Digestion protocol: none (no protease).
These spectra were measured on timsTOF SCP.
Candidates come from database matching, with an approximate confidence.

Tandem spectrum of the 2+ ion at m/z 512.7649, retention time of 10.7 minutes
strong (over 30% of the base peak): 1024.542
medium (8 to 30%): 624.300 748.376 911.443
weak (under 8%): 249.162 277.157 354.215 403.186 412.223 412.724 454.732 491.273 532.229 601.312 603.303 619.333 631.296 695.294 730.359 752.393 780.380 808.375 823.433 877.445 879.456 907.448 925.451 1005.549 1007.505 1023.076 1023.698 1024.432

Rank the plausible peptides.
  LYEQHHVV: 99%

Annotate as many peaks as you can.
* 249.16 = a2
* 277.16 = b2
* 354.22 = y3
* 403.19 = int(QHH)
* 491.27 = y4
* 532.23 = int(EQHH)
* 619.33 = y5
* 730.36 = y6-H2O
* 748.38 = y6
* 780.38 = a6
* 808.38 = b6
* 879.46 = a7
* 907.45 = b7
* 911.44 = y7

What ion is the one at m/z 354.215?
m/z: 354.215 | Ion: y3 | Description: the last 3 residues (HVV), charge 1+